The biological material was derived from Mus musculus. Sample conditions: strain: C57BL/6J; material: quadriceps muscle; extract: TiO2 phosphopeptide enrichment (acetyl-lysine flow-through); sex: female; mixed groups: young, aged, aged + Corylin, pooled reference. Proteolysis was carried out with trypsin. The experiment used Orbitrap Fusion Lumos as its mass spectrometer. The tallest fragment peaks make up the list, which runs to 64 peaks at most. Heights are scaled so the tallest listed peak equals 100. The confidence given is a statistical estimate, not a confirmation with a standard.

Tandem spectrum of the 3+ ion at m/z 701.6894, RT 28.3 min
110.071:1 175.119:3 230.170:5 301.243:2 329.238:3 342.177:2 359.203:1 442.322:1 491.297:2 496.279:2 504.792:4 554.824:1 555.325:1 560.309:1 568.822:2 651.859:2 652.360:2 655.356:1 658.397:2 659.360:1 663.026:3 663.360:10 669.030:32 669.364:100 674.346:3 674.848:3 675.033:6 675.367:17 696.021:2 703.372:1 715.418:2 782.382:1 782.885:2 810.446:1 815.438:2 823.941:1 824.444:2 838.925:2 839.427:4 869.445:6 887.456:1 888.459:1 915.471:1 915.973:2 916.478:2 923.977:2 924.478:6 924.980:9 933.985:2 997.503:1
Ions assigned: 175.119 is y1 +R | 359.203 is y3 +PS | 703.372 is y7 | 329.238 is b1 +(tmt)-V | 442.322 is b2 +I | 658.397 is b4 +SE | 715.418 is b5 +G | 504.792 is b7++ +HR | 568.822 is b8++ +Q | 342.177 is y3-NH3 | 869.445 is y9-H3PO4 | 997.503 is y10-H3PO4 | 674.346 is y13-H3PO4++ | 782.382 is y15-H3PO4++ | 838.925 is y16-H3PO4++ | 496.279 is b7-NH3++ | 560.309 is b8-NH3++ | 651.859 is b10-H3PO4++ | 823.941 is b14-H3PO4++ | 301.243 is a1 | 669.030 is parent-H3PO4+++ | 110.071 is immonium H | 230.170 is whole tag | 652.360 is b10-H3PO4++ isotope | 674.848 is y13-H3PO4++ isotope | 782.885 is y15-H3PO4++ isotope | 824.444 is b14-H3PO4++ isotope | 839.427 is y16-H3PO4++ isotope
Interpretation: (tmt)-VISEGHRQPS(ph)LSGSPSR
Probability: 0.98
Modified residues: a TMT 6/10/11-plex tag on the N-terminus and phosphorylation on S10; Elemental formula: C82[13C]4H145N27[15N]O31P; Monoisotopic mass: 2102.0473 Da; Mass error: -0.4 ppm; Explained intensity: 36%; Protein: Trafficking regulator of GLUT4 1 (Trarg1, Q8C838); Taxon: Mus musculus; Observed mass: 2102.046 Da; Residues the ladder does not order: S3-E4, H6-R7, P9-S10, L11-S14, P15-S16